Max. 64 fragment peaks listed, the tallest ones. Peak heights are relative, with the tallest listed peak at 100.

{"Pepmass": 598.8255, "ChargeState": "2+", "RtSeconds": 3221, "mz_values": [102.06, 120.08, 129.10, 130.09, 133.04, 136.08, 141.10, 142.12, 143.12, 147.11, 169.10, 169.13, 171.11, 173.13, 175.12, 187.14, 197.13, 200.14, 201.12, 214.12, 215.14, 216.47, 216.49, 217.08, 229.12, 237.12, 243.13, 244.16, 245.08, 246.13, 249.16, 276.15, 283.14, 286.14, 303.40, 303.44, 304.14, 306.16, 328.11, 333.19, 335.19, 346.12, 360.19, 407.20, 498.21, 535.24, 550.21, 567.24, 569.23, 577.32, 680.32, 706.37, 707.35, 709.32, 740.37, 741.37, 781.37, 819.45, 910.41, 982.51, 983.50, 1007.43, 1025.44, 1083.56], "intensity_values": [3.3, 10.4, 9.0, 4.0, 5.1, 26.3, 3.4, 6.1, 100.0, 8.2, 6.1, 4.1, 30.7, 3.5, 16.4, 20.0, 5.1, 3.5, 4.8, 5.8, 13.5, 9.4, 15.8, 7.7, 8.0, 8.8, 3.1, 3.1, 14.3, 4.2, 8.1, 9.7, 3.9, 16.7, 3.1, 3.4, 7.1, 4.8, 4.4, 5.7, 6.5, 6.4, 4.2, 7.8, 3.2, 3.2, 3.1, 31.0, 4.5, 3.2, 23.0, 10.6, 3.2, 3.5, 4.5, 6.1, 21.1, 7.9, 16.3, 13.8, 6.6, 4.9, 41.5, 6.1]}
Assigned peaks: y1 147.11, y3 335.19, y5 577.32, y6 706.37, y7 819.45, y8 982.51, y9 1083.56, b2 215.14, y1-H2O 129.10, y1-NH3 130.09, b2-H2O 197.13, b3-H2O 360.19, a2 187.14, Imm-E 102.06, Imm-Y 136.08
Call: ITYIEEISTK
ID confidence: almost certain, 99%
PTMs: none
Molecular formula: C54H89N11O19
Mass error: +2.4 ppm
Share of listed intensity explained: 21%
Cleavages seen: 7 of 9
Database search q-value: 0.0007
Source protein: OTTMUSG00000000712 protein (Serpinb6d, Q3UWK8)
Protein positions: 210-219
Measured neutral mass: 1195.636 Da
Order not shown by the fragments: E6-I7, S8-T9

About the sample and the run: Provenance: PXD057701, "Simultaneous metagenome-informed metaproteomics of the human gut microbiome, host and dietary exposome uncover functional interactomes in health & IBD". The study covers Homo sapiens and Mus musculus. The peptides result from digestion with trypsin. Fragmentation type: HCD.